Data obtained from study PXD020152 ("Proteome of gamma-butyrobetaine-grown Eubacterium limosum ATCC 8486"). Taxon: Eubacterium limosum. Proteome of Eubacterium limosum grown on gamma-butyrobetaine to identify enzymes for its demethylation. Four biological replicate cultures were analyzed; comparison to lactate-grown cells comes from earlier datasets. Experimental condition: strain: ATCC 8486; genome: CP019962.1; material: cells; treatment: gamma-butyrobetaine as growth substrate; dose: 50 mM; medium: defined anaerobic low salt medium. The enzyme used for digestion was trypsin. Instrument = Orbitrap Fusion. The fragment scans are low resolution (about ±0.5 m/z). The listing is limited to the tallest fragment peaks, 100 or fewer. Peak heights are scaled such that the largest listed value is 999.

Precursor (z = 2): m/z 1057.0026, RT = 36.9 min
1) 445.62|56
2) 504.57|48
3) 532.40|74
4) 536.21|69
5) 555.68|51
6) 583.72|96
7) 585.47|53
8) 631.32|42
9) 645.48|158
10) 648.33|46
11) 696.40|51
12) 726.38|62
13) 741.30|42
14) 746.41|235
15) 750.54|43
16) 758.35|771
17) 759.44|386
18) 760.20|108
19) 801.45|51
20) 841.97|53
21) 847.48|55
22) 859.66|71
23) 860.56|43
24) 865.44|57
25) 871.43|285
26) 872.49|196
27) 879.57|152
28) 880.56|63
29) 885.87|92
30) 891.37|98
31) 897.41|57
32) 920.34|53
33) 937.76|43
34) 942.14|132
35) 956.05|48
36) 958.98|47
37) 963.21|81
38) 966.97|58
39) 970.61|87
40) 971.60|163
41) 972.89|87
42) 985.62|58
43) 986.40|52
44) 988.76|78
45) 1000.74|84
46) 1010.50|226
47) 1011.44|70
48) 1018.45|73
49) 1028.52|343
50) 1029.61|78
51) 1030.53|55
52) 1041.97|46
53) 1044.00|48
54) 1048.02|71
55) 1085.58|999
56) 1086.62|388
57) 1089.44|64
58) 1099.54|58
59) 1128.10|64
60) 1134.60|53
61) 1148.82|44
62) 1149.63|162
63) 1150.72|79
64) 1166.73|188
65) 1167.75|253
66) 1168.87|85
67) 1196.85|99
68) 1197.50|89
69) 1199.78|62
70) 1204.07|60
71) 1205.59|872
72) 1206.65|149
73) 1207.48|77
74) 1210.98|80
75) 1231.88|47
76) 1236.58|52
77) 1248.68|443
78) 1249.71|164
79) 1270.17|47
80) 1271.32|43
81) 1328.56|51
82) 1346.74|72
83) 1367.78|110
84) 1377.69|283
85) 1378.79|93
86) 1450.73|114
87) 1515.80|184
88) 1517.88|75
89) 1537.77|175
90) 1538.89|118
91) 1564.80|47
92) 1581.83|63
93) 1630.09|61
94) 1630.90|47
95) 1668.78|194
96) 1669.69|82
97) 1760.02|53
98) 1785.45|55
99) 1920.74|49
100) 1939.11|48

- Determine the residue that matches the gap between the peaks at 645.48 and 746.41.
  The observed gap, 100.93, agrees with the residue mass of threonine (T), 101.05.

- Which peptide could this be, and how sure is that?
  VMTLMC(+57.02)EYPELTLEDIR
Certainty: 99%
Lower-ranked matches: -

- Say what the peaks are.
  m/z 1085.58: y9
m/z 1248.68: y10
m/z 1086.62: y9 iso1
m/z 1028.52: b8
m/z 1377.69: y11
m/z 746.41: y6
m/z 1010.50: b8-H2O
m/z 1668.78: y13
m/z 1537.77: y12
m/z 1249.71: y10 iso1
m/z 971.60: y8-NH3
m/z 645.48: y5
m/z 942.14: y15^2
m/z 1538.89: y12 iso1
m/z 1450.73: b12-H2O
m/z 1367.78: b11
m/z 891.37: y14^2
m/z 1378.79: y11 iso1
m/z 970.61: y8-H2O
m/z 1669.69: y13 iso1
m/z 1029.61: b8 iso1
m/z 532.40: y4
m/z 1048.02: precursor-H2O^2
m/z 859.66: y7
m/z 1011.44: b8-H2O iso1
m/z 1581.83: b13
m/z 865.44: b7
m/z 847.48: b7-H2O
m/z 1236.58: b10-H2O
m/z 860.56: y7 iso1

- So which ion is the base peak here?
  The ion observed at m/z 1085.58 is y9. It represents the last 9 residues (PELTLEDIR), charge 1+.